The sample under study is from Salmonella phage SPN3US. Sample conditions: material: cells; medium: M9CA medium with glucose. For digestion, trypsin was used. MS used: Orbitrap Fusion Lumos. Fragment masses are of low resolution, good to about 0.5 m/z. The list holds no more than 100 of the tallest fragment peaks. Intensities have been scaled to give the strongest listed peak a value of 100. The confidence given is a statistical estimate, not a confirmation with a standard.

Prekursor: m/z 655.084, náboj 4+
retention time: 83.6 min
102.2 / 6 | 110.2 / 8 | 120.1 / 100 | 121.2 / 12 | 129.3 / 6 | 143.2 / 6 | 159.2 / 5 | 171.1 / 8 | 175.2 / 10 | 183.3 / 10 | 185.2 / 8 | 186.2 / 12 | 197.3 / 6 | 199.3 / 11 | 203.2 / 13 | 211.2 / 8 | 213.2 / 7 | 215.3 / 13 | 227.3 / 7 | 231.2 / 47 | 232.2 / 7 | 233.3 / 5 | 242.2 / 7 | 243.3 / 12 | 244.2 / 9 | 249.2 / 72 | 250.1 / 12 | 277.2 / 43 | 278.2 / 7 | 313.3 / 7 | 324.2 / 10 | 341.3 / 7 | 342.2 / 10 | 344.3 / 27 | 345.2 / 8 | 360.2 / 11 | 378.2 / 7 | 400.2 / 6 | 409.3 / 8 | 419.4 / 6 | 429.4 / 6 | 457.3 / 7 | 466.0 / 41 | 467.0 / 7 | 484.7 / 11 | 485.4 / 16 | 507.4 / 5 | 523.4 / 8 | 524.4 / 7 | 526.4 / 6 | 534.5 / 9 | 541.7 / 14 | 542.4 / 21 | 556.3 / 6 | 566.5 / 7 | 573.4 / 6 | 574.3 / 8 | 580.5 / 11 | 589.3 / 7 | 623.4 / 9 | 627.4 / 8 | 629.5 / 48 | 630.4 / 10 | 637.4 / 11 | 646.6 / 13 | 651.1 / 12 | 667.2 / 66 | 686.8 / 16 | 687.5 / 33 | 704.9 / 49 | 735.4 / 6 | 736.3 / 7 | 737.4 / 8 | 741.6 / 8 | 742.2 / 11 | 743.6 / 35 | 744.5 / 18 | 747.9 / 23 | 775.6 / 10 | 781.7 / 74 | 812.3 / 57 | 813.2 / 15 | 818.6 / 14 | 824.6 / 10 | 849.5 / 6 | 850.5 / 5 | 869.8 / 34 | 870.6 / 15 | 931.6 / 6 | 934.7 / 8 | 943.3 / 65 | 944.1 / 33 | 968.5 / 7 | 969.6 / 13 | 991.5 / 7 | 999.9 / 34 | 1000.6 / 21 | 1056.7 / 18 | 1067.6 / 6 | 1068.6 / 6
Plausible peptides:
1. FETEIIFDHINNVDLQNRPFR (almost certain)
PTMs: none; Molecular formula: C118H177N33O35; Calculated mass: 2616.3085 Da; Matched intensity: 37%; Order not fixed by the main ion series: F1-E2, V13-D14, L15-R18, P19-F20
Ions assigned:
imm F 120.1
a2 249.2
y15++ 943.3
y13++ 812.3
y15+++ or y10++ 629.5
b2 277.2
y7++ 466.0
y12++ 743.6
y16++ 999.9
y14++ 869.8
y11++ 686.8
b3-H2O 360.2
y1 175.2
b10++ 623.4
b12++ 737.4
imm H 110.2
b3 378.2
y3 419.4
b4 507.4